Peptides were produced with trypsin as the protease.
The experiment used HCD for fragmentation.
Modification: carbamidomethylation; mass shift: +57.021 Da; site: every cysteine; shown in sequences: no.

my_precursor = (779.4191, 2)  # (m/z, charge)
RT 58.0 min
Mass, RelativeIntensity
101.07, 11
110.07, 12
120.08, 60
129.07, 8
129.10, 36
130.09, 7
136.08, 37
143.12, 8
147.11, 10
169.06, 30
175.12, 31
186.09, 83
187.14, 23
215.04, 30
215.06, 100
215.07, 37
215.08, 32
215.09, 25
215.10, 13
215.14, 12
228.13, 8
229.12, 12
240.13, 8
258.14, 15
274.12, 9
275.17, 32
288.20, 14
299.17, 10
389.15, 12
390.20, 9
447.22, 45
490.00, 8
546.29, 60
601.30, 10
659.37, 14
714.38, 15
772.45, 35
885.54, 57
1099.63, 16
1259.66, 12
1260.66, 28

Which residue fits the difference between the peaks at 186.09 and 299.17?
The observed gap, 113.08, agrees with the residue mass of leucine or isoleucine (L/I), 113.08.

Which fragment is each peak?
147.11 -> y1 +K | 275.17 -> y2 +Q | 390.20 -> y3 +D | 447.22 -> y4 +G | 546.29 -> y5 +V | 659.37 -> y6 +I | 772.45 -> y7 +L | 885.54 -> y8 +L | 1099.63 -> y10 +DV | 1259.66 -> y11 +C | 186.09 -> b2 +GQ | 299.17 -> b3 +L | 129.10 -> y1-H2O | 130.09 -> y1-NH3 | 258.14 -> y2-NH3 | 169.06 -> b2-NH3 | 274.12 -> internal-LC | 389.15 -> internal-LCD | 101.07 -> immonium Q

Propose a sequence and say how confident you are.
  GQLCDVLLIVGDQK [99%]

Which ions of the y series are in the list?
y1, y2, y3, y4, y5, y6, y7, y8, y10 and y11.

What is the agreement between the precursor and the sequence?
The mass error is +0.3 ppm, as the calculated m/z is 779.4189.